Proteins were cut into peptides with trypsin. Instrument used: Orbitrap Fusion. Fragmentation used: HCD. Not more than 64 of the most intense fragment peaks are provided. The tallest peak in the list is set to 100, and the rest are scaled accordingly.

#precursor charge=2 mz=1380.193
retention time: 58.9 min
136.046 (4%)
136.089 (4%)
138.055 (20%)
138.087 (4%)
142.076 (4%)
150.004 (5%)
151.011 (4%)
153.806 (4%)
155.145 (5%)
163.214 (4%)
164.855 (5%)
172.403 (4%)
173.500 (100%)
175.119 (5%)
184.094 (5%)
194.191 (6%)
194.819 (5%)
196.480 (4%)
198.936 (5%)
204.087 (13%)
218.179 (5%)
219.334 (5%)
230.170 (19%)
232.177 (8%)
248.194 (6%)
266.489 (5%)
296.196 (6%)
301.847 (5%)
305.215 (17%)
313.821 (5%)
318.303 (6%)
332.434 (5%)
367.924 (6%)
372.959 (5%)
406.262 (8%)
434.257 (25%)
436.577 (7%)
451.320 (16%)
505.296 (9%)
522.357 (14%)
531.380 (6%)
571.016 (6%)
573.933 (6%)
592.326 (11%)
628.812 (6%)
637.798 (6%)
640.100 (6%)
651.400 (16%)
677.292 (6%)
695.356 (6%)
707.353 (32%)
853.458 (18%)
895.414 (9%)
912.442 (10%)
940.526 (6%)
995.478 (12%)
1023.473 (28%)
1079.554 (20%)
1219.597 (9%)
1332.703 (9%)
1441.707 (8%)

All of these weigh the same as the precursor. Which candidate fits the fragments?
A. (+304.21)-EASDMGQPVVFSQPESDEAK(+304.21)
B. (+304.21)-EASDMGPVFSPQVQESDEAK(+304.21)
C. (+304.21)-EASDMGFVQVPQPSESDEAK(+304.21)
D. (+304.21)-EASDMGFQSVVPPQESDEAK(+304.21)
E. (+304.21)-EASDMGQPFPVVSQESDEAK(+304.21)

A, i.e. (+304.21)-EASDMGQPVVFSQPESDEAK(+304.21). Counting the matched b and y ions gives 13 for A, 9 for B, 9 for C, 9 for D and 10 for E.

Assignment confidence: 0.99
Identified fragments: 451.320 (y1) | 522.357 (y2) | 651.400 (y3) | 853.458 (y5) | 1079.554 (y7) | 1441.707 (y10) | 434.257 (b1) | 505.296 (b2) | 592.326 (b3) | 707.353 (b4) | 895.414 (b6) | 1023.473 (b7) | 1219.597 (b9) | 406.262 (a1) | 995.478 (a7) | 296.196 (internal PVV) | 305.215 (whole tag)